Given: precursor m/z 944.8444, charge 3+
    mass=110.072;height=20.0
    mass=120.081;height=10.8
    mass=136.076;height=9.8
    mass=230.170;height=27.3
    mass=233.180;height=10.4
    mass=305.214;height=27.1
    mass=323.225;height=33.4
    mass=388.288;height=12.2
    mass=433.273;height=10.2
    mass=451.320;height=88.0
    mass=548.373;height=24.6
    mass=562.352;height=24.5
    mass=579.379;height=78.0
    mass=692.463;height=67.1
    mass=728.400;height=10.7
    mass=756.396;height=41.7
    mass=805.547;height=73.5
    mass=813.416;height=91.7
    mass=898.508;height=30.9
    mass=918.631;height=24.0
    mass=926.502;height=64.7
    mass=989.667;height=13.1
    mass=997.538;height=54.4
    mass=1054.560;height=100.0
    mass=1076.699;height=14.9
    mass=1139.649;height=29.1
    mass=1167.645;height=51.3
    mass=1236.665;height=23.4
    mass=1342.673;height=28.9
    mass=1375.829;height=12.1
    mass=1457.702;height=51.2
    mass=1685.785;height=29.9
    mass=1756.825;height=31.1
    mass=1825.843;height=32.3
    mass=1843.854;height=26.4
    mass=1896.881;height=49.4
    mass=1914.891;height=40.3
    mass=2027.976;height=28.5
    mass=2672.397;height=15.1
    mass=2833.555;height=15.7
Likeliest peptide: no reliable match
Observed mass: 2831.511 Da

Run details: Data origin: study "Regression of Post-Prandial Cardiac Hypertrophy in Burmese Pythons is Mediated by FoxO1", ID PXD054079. Sample: Python bivittatus. Digestion of the proteins employed trypsin. Note that the instrument was Q Exactive HF-X. Peaks come from MaxQuant's processed lists, in which most multiply charged fragments are given as 1+.